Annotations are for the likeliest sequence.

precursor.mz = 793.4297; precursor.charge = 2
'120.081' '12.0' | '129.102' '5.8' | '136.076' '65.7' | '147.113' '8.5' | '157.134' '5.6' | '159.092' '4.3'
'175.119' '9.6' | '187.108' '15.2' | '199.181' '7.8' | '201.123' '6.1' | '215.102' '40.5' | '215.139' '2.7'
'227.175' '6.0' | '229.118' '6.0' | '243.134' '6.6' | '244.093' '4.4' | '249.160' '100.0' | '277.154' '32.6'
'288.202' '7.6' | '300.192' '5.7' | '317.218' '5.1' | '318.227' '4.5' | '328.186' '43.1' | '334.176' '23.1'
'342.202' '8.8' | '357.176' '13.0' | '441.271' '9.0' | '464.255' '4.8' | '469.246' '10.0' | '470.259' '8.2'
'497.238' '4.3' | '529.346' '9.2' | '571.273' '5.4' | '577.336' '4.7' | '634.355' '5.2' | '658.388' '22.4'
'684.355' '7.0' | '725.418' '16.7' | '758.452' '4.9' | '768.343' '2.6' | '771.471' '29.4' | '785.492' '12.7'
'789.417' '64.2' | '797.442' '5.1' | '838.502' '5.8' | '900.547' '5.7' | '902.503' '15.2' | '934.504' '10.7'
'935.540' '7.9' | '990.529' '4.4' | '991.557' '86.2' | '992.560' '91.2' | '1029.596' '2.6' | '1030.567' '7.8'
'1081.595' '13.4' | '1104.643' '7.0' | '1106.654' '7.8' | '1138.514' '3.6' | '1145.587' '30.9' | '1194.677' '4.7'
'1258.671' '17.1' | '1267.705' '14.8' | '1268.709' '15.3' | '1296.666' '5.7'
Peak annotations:
129.10 → y1-H2O
147.11 → y1
187.11 → a2
215.10 → b2
300.19 → a3
317.22 → y3
328.19 → b3
342.20 → int IID
357.18 → int IDQ
441.27 → b4
464.26 → y4
470.26 → int IIDQ
577.34 → y5
684.36 → b6
725.42 → y7-CH4SO
789.42 → y7
797.44 → b7
838.50 → y8-CH4SO
902.50 → y8
1030.57 → y9
1081.60 → y10-CH4SO
1145.59 → y10
1194.68 → y11-CH4SO
1258.67 → y11
Sequence: DVIIDQLPDLM[Oxidation]GLK
ID confidence: 0.99
Mods: oxidation on M11 | Theoretical neutral mass: 1584.8433 Da | Precursor error: +1.0 ppm | Backbone bonds with an ion: 10 of 13

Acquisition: The sample under study is from Homo sapiens. Recorded for this sample: strain: A549; material: cells; treatment: TNF-alpha; extract: FLAG-TNF receptor complex pull-down, in-gel digestion; method: SILAC labelling; fraction: 2. Digestion: trypsin. Acquired with HCD fragmentation.